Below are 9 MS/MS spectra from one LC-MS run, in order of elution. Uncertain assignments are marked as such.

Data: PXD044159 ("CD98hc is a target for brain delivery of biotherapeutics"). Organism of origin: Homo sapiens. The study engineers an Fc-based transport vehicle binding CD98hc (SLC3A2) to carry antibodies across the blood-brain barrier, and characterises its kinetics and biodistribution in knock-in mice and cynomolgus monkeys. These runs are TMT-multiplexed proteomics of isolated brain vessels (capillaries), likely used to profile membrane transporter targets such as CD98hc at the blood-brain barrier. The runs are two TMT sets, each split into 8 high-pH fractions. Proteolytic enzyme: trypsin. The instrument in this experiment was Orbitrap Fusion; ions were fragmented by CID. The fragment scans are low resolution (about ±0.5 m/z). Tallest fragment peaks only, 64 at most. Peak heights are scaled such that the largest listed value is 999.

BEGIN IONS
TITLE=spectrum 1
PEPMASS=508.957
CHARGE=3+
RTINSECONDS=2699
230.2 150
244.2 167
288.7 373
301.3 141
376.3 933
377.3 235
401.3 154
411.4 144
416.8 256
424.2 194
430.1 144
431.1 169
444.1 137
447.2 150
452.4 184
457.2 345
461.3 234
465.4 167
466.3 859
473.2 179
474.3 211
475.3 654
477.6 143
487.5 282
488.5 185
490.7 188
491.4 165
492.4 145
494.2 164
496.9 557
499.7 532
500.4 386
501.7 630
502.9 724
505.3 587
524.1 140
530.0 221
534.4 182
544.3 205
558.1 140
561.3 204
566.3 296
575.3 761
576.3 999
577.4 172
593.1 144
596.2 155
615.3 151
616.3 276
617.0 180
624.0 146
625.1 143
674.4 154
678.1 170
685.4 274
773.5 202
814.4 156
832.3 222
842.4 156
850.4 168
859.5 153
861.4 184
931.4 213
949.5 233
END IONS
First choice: EGVVHGVATVAEK[+229.1629]
Assignment confidence: low, 60%
Close rivals: none of these (low, 40%)
Labelled peaks:
376.3 y1 +K[+229.1629]
505.3 y2 +E
576.3 y3 +A
288.7 y3++
424.2 y6++ +ATV
850.4 b9
949.5 b10 +V
475.3 b10++
575.3 b12++ +AE
466.3 y12+++ or b10-H2O++
377.3 y1 isotope
577.4 y3 isotope

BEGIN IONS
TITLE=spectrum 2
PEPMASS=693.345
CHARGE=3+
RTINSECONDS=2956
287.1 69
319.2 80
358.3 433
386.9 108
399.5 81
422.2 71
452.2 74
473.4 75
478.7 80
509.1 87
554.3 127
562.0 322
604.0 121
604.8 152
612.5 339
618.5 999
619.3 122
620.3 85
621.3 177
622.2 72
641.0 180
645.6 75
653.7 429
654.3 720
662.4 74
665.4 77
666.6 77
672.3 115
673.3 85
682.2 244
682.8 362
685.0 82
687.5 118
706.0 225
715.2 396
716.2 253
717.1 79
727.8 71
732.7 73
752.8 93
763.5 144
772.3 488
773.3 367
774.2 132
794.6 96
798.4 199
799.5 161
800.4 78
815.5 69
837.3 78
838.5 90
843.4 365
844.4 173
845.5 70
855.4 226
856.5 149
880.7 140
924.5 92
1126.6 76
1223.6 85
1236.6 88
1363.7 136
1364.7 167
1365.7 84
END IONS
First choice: [+229.1629]-GPP[+15.9949]GP[+15.9949]MGPP[+15.9949]GLAGPP[+15.9949]GESGR
Assignment confidence: very low, 35%
Close rivals: [+229.1629]-GPP[+15.9949]GPM[+15.9949]GPP[+15.9949]GLAGPP[+15.9949]GESGR (very low, 30%); none of these (very low, 35%)
The peaks do not settle the modification site.
Labelled peaks for the leading candidate:
319.2 y3 +SGR
715.2 y7
358.3 y7++
772.3 y8 +G
386.9 y8++
843.4 y9 +A
422.2 y9++
478.7 y10++ +L
1126.6 y12 +P[+15.9949]G
1223.6 y13 +P
612.5 y13++
641.0 y14++ +G
287.1 b1 +[+229.1629]-G
554.3 b4 +PP[+15.9949]G
798.4 b6 +P[+15.9949]M
855.4 b7 +G
562.0 b10++ +PP[+15.9949]G
618.5 b11++ +L
654.3 b12++ +A
1363.7 b13 +G
682.8 b13++
880.7 b17++
837.3 b7-H2O
687.5 parent-H2O+++
844.4 y9 isotope
856.5 b7 isotope

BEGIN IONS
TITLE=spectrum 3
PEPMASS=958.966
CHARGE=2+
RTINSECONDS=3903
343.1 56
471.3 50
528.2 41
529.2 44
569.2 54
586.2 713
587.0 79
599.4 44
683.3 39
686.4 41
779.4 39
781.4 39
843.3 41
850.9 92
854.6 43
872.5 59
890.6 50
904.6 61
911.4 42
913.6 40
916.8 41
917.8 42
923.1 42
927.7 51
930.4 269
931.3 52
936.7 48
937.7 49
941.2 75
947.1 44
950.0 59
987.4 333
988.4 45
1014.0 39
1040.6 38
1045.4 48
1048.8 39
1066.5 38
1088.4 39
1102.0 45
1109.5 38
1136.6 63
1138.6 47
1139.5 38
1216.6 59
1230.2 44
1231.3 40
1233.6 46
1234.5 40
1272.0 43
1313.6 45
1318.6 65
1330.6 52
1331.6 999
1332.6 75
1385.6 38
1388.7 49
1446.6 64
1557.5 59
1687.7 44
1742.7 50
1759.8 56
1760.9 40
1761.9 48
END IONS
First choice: [+229.1629]-LQGASWDTQN[+0.9840]GPQER
Assignment confidence: high, 99%
Close rivals: none found
Modifications: a TMT 6/10/11-plex tag on the N-terminus and deamidation on N10
Intensity explained: 67%
Taxon: Homo sapiens
Labelled peaks:
529.2 y4
586.2 y5 +G
930.4 y8 +TQN[+0.9840]
1045.4 y9 +D
1318.6 y11 +SW
1446.6 y13 +GA
343.1 b1 +[+229.1629]-L
471.3 b2 +Q
528.2 b3 +G
599.4 b4 +A
686.4 b5 +S
872.5 b6 +W
987.4 b7 +D
1088.4 b8 +T
1216.6 b9 +Q
1331.6 b10 +N[+0.9840]
1388.7 b11 +G
1742.7 b14 +PQE
569.2 y5-NH3
683.3 y6-H2O
1557.5 y14-NH3
1313.6 b10-H2O
950.0 parent-H2O++
587.0 y5 isotope
931.3 y8 isotope
988.4 b7 isotope
1332.6 b10 isotope

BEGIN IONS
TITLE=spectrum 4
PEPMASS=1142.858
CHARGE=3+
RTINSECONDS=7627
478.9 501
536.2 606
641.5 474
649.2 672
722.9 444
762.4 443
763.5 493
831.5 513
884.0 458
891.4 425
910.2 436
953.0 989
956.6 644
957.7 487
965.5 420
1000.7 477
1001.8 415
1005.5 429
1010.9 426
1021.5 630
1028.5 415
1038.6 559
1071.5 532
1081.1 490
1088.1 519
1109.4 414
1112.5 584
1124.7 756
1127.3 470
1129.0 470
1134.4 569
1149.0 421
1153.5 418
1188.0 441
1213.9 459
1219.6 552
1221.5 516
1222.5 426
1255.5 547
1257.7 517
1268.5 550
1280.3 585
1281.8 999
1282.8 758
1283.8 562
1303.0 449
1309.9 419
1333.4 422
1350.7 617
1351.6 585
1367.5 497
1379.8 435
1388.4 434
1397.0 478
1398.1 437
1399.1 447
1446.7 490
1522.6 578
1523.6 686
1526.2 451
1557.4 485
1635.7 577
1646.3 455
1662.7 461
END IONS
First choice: [+229.1629]-C[+57.0215]EDC[+57.0215]GGLLSEGDNQGC[+57.0215]YPLDGHILC[+57.0215]K[+229.1629] with an M+1 precursor
Assignment confidence: low, 50%
Close rivals: [+229.1629]-C[+57.0215]EDC[+57.0215]GGLLSEGDNQ[+0.9840]GC[+57.0215]YPLDGHILC[+57.0215]K[+229.1629] (very low, 20%); [+229.1629]-C[+57.0215]EDC[+57.0215]GGLLSEGDN[+0.9840]QGC[+57.0215]YPLDGHILC[+57.0215]K[+229.1629] (very low, 15%)
Taxon: Homo sapiens
Labelled peaks for the leading candidate:
536.2 y2 +C[+57.0215]K[+229.1629]
649.2 y3 +L
762.4 y4 +I
956.6 y6 +GH
1071.5 y7 +D
1281.8 y9 +PL
1038.6 y16++
1397.0 y23++
1134.4 b8
1221.5 b9 +S
1522.6 b12 +EGD
957.7 y6 isotope
1222.5 b9 isotope
1282.8 y9 isotope
1523.6 b12 isotope

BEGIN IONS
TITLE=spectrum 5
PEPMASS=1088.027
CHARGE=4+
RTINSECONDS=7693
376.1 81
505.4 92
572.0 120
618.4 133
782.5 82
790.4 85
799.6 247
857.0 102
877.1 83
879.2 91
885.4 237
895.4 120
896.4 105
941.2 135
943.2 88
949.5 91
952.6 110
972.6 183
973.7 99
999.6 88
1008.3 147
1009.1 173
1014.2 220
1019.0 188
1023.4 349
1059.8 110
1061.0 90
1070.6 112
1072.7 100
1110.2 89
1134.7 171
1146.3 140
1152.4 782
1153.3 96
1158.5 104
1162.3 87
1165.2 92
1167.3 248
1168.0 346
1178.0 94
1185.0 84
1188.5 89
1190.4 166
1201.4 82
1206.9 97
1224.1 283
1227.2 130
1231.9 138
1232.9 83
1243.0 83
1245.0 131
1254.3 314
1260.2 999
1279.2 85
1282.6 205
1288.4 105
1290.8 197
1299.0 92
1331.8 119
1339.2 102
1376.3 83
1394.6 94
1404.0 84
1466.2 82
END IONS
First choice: SGDPSQPLLPQHSSLETQLFC[+57.0215]EQGDGGTEGHSPSGILEK[+229.1629]
Assignment confidence: high, 99%
Close rivals: none found
Modifications: carbamidomethylation on C21 and a TMT 6/10/11-plex tag on K39
Intensity explained: 48%
Taxon: Homo sapiens
Labelled peaks:
376.1 y1 +K[+229.1629]
505.4 y2 +E
618.4 y3 +L
972.6 y7
1059.8 y8 +S
799.6 y14++
857.0 y15++ +D
885.4 y16++ +G
949.5 y17++ +Q
1014.2 y18++ +E
1168.0 y20++ +FC[+57.0215]
1224.1 y21++ +L
1288.4 y22++ +Q
1152.4 y30+++
1260.2 y33+++ +PLL
1331.8 y35+++ +SQ
782.5 b8
895.4 b9 +L
1162.3 b21++
1290.8 b23++ +EQ
999.6 b19-H2O++
973.7 y7 isotope

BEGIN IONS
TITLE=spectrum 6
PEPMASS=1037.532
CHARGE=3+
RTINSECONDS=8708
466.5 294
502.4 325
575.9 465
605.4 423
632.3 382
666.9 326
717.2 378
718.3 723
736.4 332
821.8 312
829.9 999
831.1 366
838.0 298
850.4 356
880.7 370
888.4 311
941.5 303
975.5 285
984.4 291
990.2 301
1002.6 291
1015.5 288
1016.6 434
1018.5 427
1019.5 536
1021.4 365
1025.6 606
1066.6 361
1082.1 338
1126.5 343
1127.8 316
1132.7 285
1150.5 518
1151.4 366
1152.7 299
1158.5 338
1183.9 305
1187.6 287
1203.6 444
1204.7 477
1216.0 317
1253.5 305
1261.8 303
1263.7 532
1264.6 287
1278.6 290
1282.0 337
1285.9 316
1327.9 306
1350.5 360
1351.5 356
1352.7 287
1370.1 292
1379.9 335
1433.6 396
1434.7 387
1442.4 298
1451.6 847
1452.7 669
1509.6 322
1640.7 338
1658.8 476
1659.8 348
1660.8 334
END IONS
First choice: [+229.1629]-TGNAYLTAELSTPDGSVADGEILDNK[+229.1629] with an M+1 precursor
Assignment confidence: low, 60%
Close rivals: [+229.1629]-TGN[+0.9840]AYLTAELSTPDGSVADGEILDNK[+229.1629] (very low, 10%); none of these (very low, 30%)
Deamidation and a 13C precursor both add about 1 Da.
Labelled peaks for the leading candidate:
605.4 y3 +DNK[+229.1629]
718.3 y4 +L
1132.7 y8
1203.6 y9 +A
1658.8 y14
829.9 y14++
880.7 y15++ +T
736.4 b5
1021.4 b8 +LTA
1150.5 b9 +E
1263.7 b10 +L
1350.5 b11 +S
1451.6 b12 +T
1253.5 b23++
1433.6 b12-H2O
1066.6 b20-H2O++
1187.6 y21++ or b22-H2O++
1151.4 b9 isotope
1264.6 b10 isotope
1351.5 b11 isotope
1434.7 b12-H2O isotope
1452.7 b12 isotope
1659.8 y14 isotope

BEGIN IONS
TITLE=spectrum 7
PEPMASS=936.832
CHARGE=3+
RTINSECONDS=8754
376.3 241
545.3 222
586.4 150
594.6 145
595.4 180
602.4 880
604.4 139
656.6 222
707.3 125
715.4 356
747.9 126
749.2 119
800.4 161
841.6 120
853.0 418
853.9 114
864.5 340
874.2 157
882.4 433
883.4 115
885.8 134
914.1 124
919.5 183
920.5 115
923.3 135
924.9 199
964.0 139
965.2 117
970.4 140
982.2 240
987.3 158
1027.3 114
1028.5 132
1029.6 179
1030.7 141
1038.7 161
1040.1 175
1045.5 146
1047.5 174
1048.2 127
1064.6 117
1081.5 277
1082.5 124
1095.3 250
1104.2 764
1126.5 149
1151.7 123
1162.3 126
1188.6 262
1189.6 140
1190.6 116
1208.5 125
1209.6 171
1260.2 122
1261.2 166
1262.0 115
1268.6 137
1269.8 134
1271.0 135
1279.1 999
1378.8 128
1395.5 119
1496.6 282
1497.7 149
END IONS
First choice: NSAPEQELLVQDATPVSNSLLPEK[+229.1629]
Assignment confidence: high, 99%
Close rivals: none found
Modifications: a TMT 6/10/11-plex tag on K24
Intensity explained: 39%
Taxon: Homo sapiens
Labelled peaks:
376.3 y1 +K[+229.1629]
602.4 y3 +PE
715.4 y4 +L
1029.6 y7 +NSL
800.4 y13++
864.5 y14++ +Q
914.1 y15++ +V
970.4 y16++ +L
1027.3 y17++ +L
1268.6 y21++
1081.5 b10
1209.6 b11 +Q
1395.5 b13 +DA
1496.6 b14 +T
1047.5 b20++
1104.2 b21++ +L
1038.7 b20-H2O++
1030.7 y7 isotope
1082.5 b10 isotope
1497.7 b14 isotope

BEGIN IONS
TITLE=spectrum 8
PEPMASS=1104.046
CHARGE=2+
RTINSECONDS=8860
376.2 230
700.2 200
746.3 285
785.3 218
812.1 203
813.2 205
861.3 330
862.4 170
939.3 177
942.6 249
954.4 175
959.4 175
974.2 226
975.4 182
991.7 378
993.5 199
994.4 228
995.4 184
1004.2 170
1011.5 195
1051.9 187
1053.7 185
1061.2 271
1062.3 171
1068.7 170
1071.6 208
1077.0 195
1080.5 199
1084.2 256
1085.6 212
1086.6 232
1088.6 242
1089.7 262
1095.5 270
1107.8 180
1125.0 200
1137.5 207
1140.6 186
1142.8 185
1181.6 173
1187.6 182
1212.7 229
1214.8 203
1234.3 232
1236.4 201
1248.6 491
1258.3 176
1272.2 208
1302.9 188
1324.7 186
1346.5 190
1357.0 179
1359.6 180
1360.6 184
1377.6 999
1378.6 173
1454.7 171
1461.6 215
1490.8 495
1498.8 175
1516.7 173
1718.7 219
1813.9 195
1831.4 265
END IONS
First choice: SWDTNLIEC[+57.0215]NLDQELK[+229.1629]
Assignment confidence: high, 99%
Close rivals: none found
Modifications: carbamidomethylation on C9 and a TMT 6/10/11-plex tag on K16
Intensity explained: 35%
Taxon: Homo sapiens
Labelled peaks:
376.2 y1 +K[+229.1629]
861.3 y5
1088.6 y7 +NL
1248.6 y8 +C[+57.0215]
1377.6 y9 +E
1490.8 y10 +I
959.4 b8
1346.5 b11 +C[+57.0215]NL
1461.6 b12 +D
1718.7 b14 +QE
1071.6 y7-NH3
1359.6 y9-H2O
1360.6 y9-NH3
700.2 b6-NH3
1813.9 b15-H2O
746.3 y4 or y10++
862.4 y5 isotope
1378.6 y9 isotope

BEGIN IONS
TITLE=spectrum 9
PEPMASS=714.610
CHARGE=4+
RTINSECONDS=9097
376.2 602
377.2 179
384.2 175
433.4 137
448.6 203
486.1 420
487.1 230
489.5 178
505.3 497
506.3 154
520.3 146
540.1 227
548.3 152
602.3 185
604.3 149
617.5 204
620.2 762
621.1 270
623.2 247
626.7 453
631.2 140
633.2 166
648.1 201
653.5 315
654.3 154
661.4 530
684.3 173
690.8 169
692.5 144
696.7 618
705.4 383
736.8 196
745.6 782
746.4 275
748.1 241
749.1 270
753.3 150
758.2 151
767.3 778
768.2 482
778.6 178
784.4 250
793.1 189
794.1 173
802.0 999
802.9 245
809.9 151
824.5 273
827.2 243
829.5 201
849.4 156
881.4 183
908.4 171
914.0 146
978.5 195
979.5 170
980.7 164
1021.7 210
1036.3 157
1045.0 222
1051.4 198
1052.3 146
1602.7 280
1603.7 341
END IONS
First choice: [+229.1629]-EVDYLETQNPALPC[+57.0215]VEFDEK[+229.1629] with an M+1 precursor
Assignment confidence: fairly high, 90%
Close rivals: none found
Modifications: a TMT 6/10/11-plex tag on the N-terminus, carbamidomethylation on C14 and a TMT 6/10/11-plex tag on K20
Intensity explained: 49%
Taxon: Homo sapiens
Labelled peaks:
376.2 y1 +K[+229.1629]
505.3 y2 +E
620.2 y3 +D
767.3 y4 +F
384.2 y4++
448.6 y5++ +E
626.7 y8++ +PC[+57.0215]V
824.5 y12++
849.4 b5
978.5 b6 +E
661.4 b9++ +TQN
745.6 b11++ +PA
1602.7 b12 +L
802.0 b12++
1045.0 b16++
602.3 y3-H2O
377.2 y1 isotope
506.3 y2 isotope
621.1 y3 isotope
768.2 y4 isotope
1603.7 b12 isotope